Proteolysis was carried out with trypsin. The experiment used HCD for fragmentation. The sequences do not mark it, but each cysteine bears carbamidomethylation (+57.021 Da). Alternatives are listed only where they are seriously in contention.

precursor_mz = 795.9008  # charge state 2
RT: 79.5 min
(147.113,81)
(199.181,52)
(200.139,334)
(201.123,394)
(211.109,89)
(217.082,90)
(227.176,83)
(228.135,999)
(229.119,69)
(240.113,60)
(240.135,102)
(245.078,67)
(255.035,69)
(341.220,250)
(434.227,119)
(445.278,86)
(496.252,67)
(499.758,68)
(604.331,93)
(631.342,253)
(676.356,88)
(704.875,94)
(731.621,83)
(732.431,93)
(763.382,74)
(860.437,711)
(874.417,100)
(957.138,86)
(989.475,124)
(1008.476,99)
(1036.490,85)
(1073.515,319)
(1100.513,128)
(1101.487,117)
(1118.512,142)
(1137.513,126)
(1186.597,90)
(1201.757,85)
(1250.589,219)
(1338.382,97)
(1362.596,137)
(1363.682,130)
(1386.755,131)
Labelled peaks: 147.11 y1 +K | 445.28 y5 | 631.34 y7 +GE | 1008.48 y10 +M[+15.9949]TE | 1137.51 y11 +E | 1250.59 y12 +I | 1363.68 y13 +I | 228.14 b2 +VQ | 341.22 b3 +I | 1073.52 y11-64 | 1186.60 y12-64 | 211.11 b2-17 | 200.14 a2
Suggested sequence: VQIIEM[+15.9949]TEGEGAGIK
How sure: fairly high, 90%
PTMs: oxidation on M6
Molecular formula: C67H115N17O25S
Calculated monoisotopic mass: 1589.7971 Da
Mass error: -6.3 ppm
Backbone bonds with an ion: 7 of 14
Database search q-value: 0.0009
From protein: Peptide chain release factor 2 (prfB, A0A1Z3N9J7)
Measured neutral mass: 1589.787 Da